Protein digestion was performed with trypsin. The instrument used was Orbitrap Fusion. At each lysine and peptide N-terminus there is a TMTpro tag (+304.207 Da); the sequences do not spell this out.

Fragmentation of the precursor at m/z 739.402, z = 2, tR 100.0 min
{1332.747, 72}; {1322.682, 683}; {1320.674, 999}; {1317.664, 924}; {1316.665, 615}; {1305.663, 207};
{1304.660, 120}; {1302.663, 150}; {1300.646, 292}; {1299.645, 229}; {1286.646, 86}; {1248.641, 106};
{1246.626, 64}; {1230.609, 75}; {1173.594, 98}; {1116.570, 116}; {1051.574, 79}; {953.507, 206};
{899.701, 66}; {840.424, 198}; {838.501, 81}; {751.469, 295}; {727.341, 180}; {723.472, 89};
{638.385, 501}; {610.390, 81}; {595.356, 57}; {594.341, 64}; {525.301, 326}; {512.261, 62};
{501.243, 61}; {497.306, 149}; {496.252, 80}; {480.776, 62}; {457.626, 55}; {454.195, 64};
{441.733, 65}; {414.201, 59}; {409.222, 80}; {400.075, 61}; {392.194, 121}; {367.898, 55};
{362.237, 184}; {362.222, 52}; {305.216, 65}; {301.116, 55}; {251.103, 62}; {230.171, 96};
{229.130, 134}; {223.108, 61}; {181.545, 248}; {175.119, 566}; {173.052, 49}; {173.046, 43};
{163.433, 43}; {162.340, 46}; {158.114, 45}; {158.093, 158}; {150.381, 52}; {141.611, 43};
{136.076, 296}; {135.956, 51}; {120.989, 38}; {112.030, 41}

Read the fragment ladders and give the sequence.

Precursor at m/z 739.402 and 2+, hence neutral mass 1476.789 Da.

y series, read from the C-terminus, starting from water plus a proton (19.018):
y1 175.119: +156.101 = R
y3 409.222: +234.103 = a gap that fits A + Y, or F + S, or H + P (order open)
y4 496.252: +87.030 = S
y? 727.341: +231.089 = a gap that this step does not resolve
y? 840.424: +113.083 = L/I
y? 953.507: +113.083 = L/I
y? 1116.570: +163.063 = Y
Taking the last y ion from MH+ leaves 361.23 = G with the terminal +304.21

Take a proton (1.007) as the start and read the b series from the N-terminus:
b1 362.237: +361.230 = G with the terminal +304.21
b2 525.301: +163.064 = Y
b3 638.385: +113.084 = L/I
b4 751.469: +113.084 = L/I
b5 838.501: +87.032 = S

Joining the ladders at b 838.501 and y 496.252: 144.05 = a gap that fits G + S (order open)

Partial sequence: GYLLS<144.05>S<234.103>R. Read L as L or I.

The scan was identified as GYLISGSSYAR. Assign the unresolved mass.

Gap 144.05 -> GS (144.053)
Gap 234.103 -> YA (234.100)
Total: 1476.790 Da calculated, 1476.789 Da from the precursor.

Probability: 0.99
Fragment ions: immonium Y (136.076), y1-NH3+ (158.093), y1+ (175.119), y2-NH3+ (229.130), intact tag (305.216), b1+ (362.237), y3-NH3+ (392.194), y3+ (409.222), y4+ (496.252), a2+ (497.306), b2+ (525.301), a3+ (610.390), b3+ (638.385), a4+ (723.472), y7+ (727.341), b4+ (751.469), b5+ (838.501), y8+ (840.424), y9+ (953.507), b8-H2O+ (1051.574), y10+ (1116.570)